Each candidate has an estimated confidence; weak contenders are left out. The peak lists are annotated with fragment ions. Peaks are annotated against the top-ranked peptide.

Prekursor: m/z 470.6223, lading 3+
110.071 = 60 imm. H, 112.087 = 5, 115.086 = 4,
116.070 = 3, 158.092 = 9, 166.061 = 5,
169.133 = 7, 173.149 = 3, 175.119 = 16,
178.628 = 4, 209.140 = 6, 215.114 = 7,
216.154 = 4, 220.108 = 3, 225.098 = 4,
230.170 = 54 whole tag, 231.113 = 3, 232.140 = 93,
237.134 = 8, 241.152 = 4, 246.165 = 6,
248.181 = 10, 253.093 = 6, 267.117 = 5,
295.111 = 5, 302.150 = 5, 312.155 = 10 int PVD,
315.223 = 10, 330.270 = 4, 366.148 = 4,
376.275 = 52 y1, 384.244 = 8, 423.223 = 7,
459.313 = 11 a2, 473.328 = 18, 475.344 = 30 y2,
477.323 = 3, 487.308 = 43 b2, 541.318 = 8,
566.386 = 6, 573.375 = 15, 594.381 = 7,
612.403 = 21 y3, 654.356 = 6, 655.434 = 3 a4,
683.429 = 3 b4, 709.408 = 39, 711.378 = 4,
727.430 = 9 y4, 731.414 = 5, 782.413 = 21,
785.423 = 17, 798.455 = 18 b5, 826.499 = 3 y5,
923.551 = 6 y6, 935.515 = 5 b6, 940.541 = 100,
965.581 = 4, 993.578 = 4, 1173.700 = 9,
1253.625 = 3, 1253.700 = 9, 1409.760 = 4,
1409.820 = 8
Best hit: [Acetyl]-SK[TMT6plex]PVDHVK[TMT6plex]
Match probability: 0.99
Modifications: acetylation on the N-terminus, a TMT 6/10/11-plex tag on K2 and a TMT 6/10/11-plex tag on K8 | Share of listed intensity explained: 38% | Protein: Transcription factor SOX-21 (SOX21, Q9Y651) | Species: Homo sapiens | Measured neutral mass: 1408.845 Da | Order taken from the database: S1-K2

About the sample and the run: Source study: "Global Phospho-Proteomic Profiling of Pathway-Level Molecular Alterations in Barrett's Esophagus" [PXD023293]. Organism(s): Homo sapiens. Recorded for this sample: material: esophageal biopsy; multiplexed: Barrett's esophagus, paired adjacent normal and non-Barrett's control biopsies. Proteolytic enzyme: trypsin. The instrument was Q Exactive HF-X. Fragment m/z values are singly charged equivalents where a charge could be assigned, and as recorded otherwise.